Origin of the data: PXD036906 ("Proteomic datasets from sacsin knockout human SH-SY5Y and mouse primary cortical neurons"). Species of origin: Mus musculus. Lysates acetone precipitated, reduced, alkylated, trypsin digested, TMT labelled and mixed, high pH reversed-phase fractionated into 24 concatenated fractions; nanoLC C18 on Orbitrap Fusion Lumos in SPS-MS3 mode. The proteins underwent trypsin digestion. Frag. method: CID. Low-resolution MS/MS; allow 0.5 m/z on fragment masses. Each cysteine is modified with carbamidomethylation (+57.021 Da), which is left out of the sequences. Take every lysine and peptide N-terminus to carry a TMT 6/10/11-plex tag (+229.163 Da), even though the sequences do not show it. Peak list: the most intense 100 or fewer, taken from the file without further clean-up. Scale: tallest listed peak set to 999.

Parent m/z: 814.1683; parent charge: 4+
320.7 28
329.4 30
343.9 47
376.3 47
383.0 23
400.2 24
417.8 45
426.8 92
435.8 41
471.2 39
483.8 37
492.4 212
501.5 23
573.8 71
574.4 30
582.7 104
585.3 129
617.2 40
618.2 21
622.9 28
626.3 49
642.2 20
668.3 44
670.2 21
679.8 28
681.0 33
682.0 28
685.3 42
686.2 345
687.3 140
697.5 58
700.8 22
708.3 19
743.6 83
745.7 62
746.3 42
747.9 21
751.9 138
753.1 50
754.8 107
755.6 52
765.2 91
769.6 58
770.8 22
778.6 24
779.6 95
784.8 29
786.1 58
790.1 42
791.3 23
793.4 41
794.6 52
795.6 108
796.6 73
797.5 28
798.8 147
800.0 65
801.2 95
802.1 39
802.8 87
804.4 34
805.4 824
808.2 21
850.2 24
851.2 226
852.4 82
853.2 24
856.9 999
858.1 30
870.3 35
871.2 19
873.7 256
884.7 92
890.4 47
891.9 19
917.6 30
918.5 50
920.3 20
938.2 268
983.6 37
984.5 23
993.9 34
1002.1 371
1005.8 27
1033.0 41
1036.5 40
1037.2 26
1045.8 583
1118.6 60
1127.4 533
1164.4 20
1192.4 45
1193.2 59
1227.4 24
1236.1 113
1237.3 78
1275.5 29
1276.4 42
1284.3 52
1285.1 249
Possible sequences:
  VAANTPSMYSQELFQLSQYLQEALHR (prob. 0.99)
Modifications: only the fixed ones
Monoisotopic mass: 3252.6440 Da
Precursor error: +0.0 ppm
Matched intensity: 49%
Protein match: Sarcolemmal membrane-associated protein (Slmap, Q3URD3)
Protein's organism: Mus musculus
Precursor neutral mass: 3252.644 Da
Stretches of unproven order: L13-F14, Q15-R26
Interpreted peaks:
329.4: b1
400.2: b2
471.2: b3
582.7: y14^3 or b9^2
585.3: b4
686.2: b5
687.3: b5 13C
743.6: y12^2
751.9: y18^3
795.6: y19^3
856.9: y21^3
873.7: y14^2
938.2: y15^2
1002.1: y16^2
1045.8: y17^2
1127.4: y18^2
1236.1: y20^2
1285.1: y21^2